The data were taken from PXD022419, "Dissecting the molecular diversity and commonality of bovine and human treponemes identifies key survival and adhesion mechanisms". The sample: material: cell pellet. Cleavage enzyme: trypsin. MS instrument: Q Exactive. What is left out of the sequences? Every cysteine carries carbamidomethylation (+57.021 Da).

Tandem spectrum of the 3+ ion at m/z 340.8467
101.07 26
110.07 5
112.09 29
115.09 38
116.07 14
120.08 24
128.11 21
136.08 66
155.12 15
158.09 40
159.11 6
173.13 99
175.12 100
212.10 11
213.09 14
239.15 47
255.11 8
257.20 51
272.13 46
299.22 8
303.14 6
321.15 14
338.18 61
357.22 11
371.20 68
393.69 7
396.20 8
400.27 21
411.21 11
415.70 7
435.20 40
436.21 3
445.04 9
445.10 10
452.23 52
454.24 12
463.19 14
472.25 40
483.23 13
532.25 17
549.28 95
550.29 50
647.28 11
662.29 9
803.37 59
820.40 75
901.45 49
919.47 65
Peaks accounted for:
175.12: y1
338.18: y2
452.23: y3
549.28: y4
820.40: y6
919.47: y7
357.22: b3
472.25: b4
158.09: y1-NH3
321.15: y2-NH3
435.20: y3-NH3
532.25: y4-NH3
647.28: y5-NH3
803.37: y6-NH3
454.24: b4-H2O
173.13: a2
212.10: PN internal
213.09: DP internal
272.13: RD internal
371.20: VRD internal
483.23: RDPN internal
112.09: R-NH3 immonium
136.08: Y immonium
Sequences that fit: {"TVRDPNYR": "99%"}
PTMs: none
Elemental formula: C43H69N15O14
Monoisotopic mass: 1019.5148 Da
Backbone bonds with an ion: 7 of 7
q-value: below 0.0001
Measured neutral mass: 1019.518 Da
Order taken from the database: none